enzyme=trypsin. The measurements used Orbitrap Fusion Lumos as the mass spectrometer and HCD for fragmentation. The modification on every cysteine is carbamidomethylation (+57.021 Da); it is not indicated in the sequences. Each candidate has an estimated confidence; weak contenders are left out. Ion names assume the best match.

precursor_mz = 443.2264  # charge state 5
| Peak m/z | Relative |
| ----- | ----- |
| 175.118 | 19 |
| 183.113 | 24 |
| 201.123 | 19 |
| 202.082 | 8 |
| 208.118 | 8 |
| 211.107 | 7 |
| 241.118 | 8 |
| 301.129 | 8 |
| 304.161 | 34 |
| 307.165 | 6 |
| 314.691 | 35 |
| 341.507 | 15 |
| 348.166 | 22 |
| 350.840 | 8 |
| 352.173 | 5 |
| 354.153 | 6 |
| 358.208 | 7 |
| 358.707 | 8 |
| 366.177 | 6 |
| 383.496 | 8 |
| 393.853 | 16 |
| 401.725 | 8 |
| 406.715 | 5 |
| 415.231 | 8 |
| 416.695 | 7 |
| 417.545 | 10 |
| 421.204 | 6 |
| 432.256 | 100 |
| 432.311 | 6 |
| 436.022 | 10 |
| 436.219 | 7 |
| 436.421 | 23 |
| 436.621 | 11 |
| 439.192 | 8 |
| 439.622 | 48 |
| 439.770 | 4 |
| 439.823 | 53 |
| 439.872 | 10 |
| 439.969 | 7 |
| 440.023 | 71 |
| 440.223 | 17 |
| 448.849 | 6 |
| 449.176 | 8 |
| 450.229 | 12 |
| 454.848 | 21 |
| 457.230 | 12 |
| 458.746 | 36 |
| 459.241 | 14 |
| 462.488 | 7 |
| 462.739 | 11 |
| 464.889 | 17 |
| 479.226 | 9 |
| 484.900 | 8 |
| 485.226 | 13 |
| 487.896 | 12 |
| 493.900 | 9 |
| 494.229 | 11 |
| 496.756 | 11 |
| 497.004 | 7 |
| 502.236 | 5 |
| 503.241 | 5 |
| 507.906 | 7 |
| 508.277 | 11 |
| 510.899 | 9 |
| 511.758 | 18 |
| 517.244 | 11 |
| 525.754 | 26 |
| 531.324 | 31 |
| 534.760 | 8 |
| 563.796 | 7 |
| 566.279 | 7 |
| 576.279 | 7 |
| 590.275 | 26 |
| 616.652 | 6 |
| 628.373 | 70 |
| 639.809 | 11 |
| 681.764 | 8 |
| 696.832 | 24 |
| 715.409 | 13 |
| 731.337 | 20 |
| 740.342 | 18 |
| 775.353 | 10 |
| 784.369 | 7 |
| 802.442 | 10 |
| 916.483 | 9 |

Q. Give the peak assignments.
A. [(175.118, "y1"), (201.123, "a2"), (202.082, "internal NS"), (208.118, "y3-NH3^2+"), (211.107, "b2-H2O"), (301.129, "internal NW"), (304.161, "y2"), (307.165, "b5-H2O^2+"), (314.691, "y5^2+"), (348.166, "b3-H2O"), (358.208, "y6^2+"), (366.177, "b3"), (401.725, "y7^2+"), (415.231, "y3-NH3"), (432.256, "y3"), (439.622, "p-H2O^5+"), (439.823, "p-NH3^5+"), (440.023, "p-NH3^5+ isotope"), (440.223, "p-NH3^5+ 2nd isotope"), (450.229, "y8-NH3^2+"), (457.230, "b7-H2O^2+"), (458.746, "y8^2+"), (485.226, "b4-H2O"), (503.241, "b4"), (508.277, "y9^2+"), (525.754, "b8-H2O^2+"), (531.324, "y4"), (534.760, "b8^2+"), (563.796, "y10-H2O^2+"), (566.279, "internal HKNW"), (590.275, "b9-H2O^2+"), (628.373, "y5"), (639.809, "b10-H2O^2+"), (696.832, "b11-H2O^2+"), (715.409, "y6"), (740.342, "b12-H2O^2+"), (802.442, "y7"), (916.483, "y8")]

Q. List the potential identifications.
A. EVHHKNWHEVNSSPVKER 99%

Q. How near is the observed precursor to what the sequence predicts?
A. The mass error is +1.0 ppm, as the calculated m/z is 443.2259.

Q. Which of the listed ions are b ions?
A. b3, b4 and b8.